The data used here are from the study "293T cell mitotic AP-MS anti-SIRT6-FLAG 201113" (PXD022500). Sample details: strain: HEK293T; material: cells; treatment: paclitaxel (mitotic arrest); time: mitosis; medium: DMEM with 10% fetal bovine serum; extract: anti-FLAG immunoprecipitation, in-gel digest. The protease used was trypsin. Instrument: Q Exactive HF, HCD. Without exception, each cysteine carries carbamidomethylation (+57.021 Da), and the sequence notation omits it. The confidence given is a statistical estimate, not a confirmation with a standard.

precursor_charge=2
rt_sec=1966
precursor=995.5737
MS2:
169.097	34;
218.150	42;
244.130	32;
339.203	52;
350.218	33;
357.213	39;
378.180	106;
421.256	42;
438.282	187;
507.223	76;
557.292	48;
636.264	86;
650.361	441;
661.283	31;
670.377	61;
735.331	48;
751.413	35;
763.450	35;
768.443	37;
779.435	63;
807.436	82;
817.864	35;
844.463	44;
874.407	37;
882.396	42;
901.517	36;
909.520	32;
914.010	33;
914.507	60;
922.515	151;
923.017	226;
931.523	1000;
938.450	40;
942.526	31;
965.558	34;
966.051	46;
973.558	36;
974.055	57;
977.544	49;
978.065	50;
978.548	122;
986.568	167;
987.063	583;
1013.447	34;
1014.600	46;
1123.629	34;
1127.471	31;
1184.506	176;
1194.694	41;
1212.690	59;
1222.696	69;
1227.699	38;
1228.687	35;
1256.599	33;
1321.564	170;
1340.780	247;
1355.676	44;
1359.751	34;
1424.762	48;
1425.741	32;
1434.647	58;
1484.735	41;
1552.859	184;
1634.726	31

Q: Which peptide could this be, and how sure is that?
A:
- APIRPDIVNFVHTNLRK, probability 0.99

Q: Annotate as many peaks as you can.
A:
b(2): 169.097
b(4)-NH3: 421.256
b(4): 438.282
b(6): 650.361
y(6)-NH3: 751.413
b(7): 763.450
y(6): 768.443
b(15) 2+: 844.463
b(16)-NH3 2+: 914.010
b(16)-NH3 2+ iso1: 914.507
b(16) 2+: 922.515
b(16) 2+ iso1: 923.017
prec-H2O 2+: 986.568
prec-NH3 2+: 987.063
b(10): 1123.629
a(11): 1194.694
b(11): 1222.696
y(10): 1227.699
y(11): 1340.780
b(12): 1359.751
y(13): 1552.859

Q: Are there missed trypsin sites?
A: 1 left uncut: after R16.

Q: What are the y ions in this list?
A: y6, y10, y11 and y13.

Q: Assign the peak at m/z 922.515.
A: The annotation at m/z 922.515 is b(16) 2+, which stands for the first 16 residues (APIRPDIVNFVHTNLR), charge 2+.